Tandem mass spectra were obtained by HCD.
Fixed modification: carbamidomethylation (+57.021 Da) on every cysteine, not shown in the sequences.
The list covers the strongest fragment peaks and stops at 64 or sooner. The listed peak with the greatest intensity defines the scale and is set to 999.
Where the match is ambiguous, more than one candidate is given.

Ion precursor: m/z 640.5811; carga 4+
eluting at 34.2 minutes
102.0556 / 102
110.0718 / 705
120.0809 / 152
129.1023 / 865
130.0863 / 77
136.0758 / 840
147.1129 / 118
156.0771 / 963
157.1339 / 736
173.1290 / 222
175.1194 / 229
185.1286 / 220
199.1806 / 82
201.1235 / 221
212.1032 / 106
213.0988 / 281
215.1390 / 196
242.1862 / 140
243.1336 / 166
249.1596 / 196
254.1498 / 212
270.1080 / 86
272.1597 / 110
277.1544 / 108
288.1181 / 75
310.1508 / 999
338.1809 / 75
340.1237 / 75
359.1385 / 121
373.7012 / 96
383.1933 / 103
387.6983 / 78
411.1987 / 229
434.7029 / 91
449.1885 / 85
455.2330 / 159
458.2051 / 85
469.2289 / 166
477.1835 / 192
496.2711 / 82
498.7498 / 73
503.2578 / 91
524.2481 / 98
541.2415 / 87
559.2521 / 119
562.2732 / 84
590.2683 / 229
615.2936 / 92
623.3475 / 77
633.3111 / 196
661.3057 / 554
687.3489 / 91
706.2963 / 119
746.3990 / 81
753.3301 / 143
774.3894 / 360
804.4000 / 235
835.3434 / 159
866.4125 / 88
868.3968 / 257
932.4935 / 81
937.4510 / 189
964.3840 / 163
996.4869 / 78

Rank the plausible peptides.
{"ALSDHHIYLEGTLLKPNM[Oxidation]VTPGH": 0.99}

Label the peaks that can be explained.
ion	m/z
E immonium	102.0556
H immonium	110.0718
Y immonium	136.0758
y1	156.0771
a2	157.1339
int. LS-CO	173.1290
b2	185.1286
int. LS	201.1235
int. PN	212.1032
y2	213.0988
int. TL	215.1390
int. LK	242.1862
int. LE	243.1336
int. IY-CO	249.1596
b3-H2O	254.1498
int. EGT-H2O	270.1080
b3	272.1597
int. IY	277.1544
int. EGT	288.1181
y3	310.1508
int. SDH	340.1237
int. PNM[Oxidation]	359.1385
b7²⁺	387.6983
y4	411.1987
y8²⁺	434.7029
int. PNM[Oxidation]V	458.2051
b8²⁺	469.2289
int. SDHH	477.1835
y9²⁺	498.7498
b5	524.2481
int. PNM[Oxidation]VT	559.2521
a6	633.3111
b6	661.3057
a7	746.3990
y7-H2O	753.3301
b7	774.3894
y8-CH4SO	804.4000
y8	868.3968
y9-CH4SO	932.4935
b8	937.4510
y9	996.4869

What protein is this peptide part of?
Fructose-bisphosphate aldolase A (ALDOA, P04075), residues 216 to 238.

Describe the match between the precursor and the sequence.
Theoretical m/z = 640.5811, thus error = +0.1 ppm.